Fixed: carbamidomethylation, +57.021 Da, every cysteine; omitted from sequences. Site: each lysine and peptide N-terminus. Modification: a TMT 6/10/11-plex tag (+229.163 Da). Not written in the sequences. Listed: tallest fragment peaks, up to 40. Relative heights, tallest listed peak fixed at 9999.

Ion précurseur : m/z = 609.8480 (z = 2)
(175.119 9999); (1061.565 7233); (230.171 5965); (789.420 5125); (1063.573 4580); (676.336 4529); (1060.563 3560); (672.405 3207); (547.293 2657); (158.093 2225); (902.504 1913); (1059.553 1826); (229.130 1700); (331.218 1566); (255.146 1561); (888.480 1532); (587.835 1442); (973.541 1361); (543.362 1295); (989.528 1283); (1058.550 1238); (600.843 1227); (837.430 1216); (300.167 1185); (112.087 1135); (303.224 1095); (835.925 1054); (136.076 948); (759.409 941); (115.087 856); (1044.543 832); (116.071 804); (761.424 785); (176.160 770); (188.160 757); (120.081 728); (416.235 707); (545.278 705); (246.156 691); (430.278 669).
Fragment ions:
y1 +R 175.119
y2 +A 246.156
y4 +LA 430.278
y5 +I 543.362
y6 +E 672.405
y8 +TD 888.480
b1 +T 331.218
b3 +TD 547.293
b4 +E 676.336
b5 +I 789.420
b6 +L 902.504
b7 +A 973.541
y1-NH3 158.093
y2-NH3 229.130
y3-NH3 300.167
a1 303.224
a5 761.424
p-H2O^2+ 600.843
immonium R-NH3 112.087
intact tag 230.171
Candidates:
#1 TTDEILAAR (0.99)
PTMs: only the fixed ones
Chemical formula: C49[13C]4H92N13[15N]O18
Share of listed intensity explained: 60%
Bonds covered: 7 of 8
Organism: Synechococcus elongatus

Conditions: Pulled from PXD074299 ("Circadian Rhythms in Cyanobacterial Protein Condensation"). This one is from Synechococcus elongatus PCC 7942 = FACHB-805. The sample: strain: PCC 7942; time: dawn; extract: insoluble pellet fraction. Peptides were generated by digestion with trypsin. Data were collected with HCD fragmentation on Orbitrap Fusion Lumos.